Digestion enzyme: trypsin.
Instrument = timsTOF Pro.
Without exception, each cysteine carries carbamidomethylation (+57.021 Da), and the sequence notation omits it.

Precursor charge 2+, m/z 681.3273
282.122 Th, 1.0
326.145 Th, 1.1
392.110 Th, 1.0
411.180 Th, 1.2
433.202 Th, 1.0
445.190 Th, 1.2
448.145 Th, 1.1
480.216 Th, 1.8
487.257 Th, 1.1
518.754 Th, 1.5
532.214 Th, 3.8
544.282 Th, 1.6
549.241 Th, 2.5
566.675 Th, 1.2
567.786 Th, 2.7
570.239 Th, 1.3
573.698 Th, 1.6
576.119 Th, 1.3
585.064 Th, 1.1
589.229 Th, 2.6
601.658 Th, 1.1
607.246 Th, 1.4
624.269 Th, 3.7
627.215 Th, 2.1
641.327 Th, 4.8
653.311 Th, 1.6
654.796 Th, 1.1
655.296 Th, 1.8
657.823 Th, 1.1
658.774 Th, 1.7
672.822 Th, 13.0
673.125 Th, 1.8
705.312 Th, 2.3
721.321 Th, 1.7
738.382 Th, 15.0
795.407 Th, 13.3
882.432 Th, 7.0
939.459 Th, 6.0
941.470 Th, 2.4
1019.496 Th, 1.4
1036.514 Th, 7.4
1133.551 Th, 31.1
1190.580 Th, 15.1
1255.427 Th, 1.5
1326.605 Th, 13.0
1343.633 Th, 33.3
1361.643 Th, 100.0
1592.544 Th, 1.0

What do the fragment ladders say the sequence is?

The neutral mass is 1360.640 Da for the 2+ precursor at m/z 681.3273.

The y series goes from the C-terminus, and its starting value is water plus a proton (19.018):
y 487.257: +468.239 = an unassigned stretch
y 544.282: +57.025 = G
y 641.327: +97.045 = P
y 738.382: +97.055 = P
y 795.407: +57.025 = G
y 882.432: +87.025 = S
y 939.459: +57.027 = G
y 1036.514: +97.055 = P
y 1133.551: +97.037 = P
y 1190.580: +57.029 = G
The last y ion falls 171.07 short of MH+, which corresponds to possibly G + N

b series, N-terminal end first, starting from the mass of a proton (1.007):
b 326.145: +325.138 = an unassigned stretch
b 480.216: +154.071 = possibly G + P
b 624.269: +144.053 = possibly G + S
b 721.321: +97.052 = P

These singly charged ions give only part of the sequence: [171.07]GPPGSGPPG[468.239].

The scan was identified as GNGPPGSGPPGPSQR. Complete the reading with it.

- GN: calculated 171.064, observed 171.07
- PSQR: calculated 468.244, observed 468.239
Whole peptide: calculated 1360.648 Da, measured 1360.640.

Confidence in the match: 0.99
Peak identities: 487.257 (y4) | 544.282 (y5) | 641.327 (y6) | 738.382 (y7) | 795.407 (y8) | 882.432 (y9) | 939.459 (y10) | 1036.514 (y11) | 518.754 (y11++) | 1133.551 (y12) | 1190.580 (y13) | 326.145 (b4) | 480.216 (b6) | 624.269 (b8) | 721.321 (b9) | 433.202 (y9-NH3++) | 1019.496 (y11-NH3) | 549.241 (b7-H2O) | 607.246 (b8-NH3) | 672.822 (precursor-NH3++) | 1361.643 (precursor)